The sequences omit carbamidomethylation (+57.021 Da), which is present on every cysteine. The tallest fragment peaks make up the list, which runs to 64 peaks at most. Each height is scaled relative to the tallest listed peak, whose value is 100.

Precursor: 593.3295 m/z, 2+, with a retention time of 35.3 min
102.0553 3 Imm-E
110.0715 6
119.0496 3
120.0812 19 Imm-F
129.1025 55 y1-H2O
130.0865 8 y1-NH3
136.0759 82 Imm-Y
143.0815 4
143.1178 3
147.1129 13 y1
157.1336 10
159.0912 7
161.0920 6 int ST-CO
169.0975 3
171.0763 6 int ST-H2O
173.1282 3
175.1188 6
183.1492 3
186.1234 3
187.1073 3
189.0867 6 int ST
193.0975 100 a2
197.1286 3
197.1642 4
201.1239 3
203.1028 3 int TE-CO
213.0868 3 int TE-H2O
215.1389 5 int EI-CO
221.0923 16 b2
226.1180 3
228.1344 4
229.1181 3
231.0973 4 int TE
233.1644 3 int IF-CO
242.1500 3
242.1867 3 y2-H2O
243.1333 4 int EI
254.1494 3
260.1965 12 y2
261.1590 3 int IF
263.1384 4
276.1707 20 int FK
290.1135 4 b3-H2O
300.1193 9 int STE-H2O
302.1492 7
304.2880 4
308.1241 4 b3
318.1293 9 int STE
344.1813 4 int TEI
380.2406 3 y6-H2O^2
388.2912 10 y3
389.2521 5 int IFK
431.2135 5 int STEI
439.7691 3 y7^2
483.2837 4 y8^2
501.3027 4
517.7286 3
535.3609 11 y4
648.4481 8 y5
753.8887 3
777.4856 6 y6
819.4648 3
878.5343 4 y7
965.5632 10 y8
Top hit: GYSTEIFKLK
Probability: 0.99
Chemical formula: C56H88N12O16
Theoretical neutral mass: 1184.6441 Da
Mass error: +0.3 ppm
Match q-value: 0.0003
Order not fixed by the main ion series: G1-Y2

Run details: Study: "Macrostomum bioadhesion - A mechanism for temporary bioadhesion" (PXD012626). The sample was obtained from Macrostomum lignano. Recorded for this sample: strain: DV1. The peptides come from proteins digested with trypsin. Precursors were fragmented using HCD; instrument: Q Exactive.